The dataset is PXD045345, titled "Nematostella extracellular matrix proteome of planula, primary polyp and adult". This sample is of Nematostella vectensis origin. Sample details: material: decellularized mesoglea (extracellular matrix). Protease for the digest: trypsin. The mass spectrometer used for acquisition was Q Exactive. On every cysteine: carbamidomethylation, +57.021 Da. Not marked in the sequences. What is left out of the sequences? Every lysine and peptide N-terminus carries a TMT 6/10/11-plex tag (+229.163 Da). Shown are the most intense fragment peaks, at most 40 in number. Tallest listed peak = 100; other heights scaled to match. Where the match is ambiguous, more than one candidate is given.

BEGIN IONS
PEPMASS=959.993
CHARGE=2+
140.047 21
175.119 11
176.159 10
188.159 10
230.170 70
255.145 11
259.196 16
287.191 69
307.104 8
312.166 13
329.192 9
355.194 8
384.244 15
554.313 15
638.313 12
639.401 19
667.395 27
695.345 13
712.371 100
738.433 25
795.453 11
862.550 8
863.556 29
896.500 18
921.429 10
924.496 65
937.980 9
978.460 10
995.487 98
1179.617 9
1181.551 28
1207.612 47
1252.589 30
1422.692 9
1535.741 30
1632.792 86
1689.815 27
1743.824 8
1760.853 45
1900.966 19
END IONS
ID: GPP[+15.9949]GLAGEPGEPGTQGPR
Conf.: 90%
Also possible: none in contention
Modifications: oxidation on P3 | Molecular formula: C79[13C]4H132N23[15N]O28 | Cleavages seen: 11 of 17 | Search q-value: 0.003 | Protein: Fibrillar collagen NC1 domain-containing protein (NEMVEDRAFT_v1g205652, A7S288) | Residues: 164-181 | Residues the ladder does not order: P9-E11, P12-Q15, G16-P17
Labelled peaks: 175.119 (y1), 230.170 (intact tag), 255.145 (y2-NH3), 259.196 (a1), 287.191 (b1), 312.166 (y3-NH3), 329.192 (y3), 355.194 (P[+15.9949]GLA internal), 384.244 (b2), 554.313 (b4), 639.401 (a5), 667.395 (b5), 695.345 (y7-NH3), 712.371 (y7), 738.433 (b6), 795.453 (b7), 896.500 (a8), 924.496 (b8), 978.460 (y10-NH3), 995.487 (y10), 1179.617 (a11), 1181.551 (y12), 1207.612 (b11), 1252.589 (y13), 1422.692 (y15), 1535.741 (y16), 1632.792 (y17)